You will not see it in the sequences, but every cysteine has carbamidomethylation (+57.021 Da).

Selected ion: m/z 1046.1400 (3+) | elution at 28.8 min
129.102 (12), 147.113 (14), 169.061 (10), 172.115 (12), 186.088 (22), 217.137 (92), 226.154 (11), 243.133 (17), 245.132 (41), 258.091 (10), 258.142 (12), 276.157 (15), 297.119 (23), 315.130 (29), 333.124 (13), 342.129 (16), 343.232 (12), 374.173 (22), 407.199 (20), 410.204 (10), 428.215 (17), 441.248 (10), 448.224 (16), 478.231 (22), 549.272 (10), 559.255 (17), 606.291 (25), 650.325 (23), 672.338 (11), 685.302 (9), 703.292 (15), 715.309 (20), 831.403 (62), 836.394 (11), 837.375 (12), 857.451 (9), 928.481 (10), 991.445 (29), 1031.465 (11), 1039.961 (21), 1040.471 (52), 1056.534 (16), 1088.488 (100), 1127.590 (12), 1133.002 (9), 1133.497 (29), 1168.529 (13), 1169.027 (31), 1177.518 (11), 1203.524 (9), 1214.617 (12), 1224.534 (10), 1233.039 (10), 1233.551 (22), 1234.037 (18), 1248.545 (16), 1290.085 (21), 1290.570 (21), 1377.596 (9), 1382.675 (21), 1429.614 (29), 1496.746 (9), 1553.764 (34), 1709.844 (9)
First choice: MLEGQLEAGEPKEGTHPEDPCPGAGAAMEK
Estimated confidence: near certain, 99%
Not ruled out: none
Modifications: only the fixed ones; Calculated monoisotopic mass: 3135.3947 Da; Precursor error: +1.1 ppm; Explained intensity: 70%; Cleavages seen: 18 of 29
What each peak is: 129.102: y1-H2O; 147.113: y1; 186.088: int GQ; 217.137: a2; 226.154: int PK; 243.133: int LE; 245.132: b2; 258.091: int PC; 258.142: y2-H2O; 276.157: y2; 297.119: int EGQ-H2O; 315.130: int EGQ; 342.129: int PED; 374.173: b3; 407.199: y3; 428.215: int LEGQ; 478.231: y4; 549.272: y5; 559.255: b5; 606.291: y6; 650.325: int PKEGTH; 672.338: b6; 715.309: y14^2; 831.403: y9; 991.445: y10; 1031.465: y20-NH3^2; 1039.961: y20^2; 1040.471: precursor-NH3^3; 1088.488: y11; 1133.002: y22^2; 1168.529: y23^2; 1169.027: y23^2 iso1; 1203.524: y12; 1224.534: y24-NH3^2; 1233.039: y24^2; 1233.551: y24^2 iso1; 1429.614: y14

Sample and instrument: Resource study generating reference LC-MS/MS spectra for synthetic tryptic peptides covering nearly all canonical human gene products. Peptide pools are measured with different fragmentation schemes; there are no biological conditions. Experimental condition: run type: standard. Fragmentation = HCD. The peptides are synthetic standards.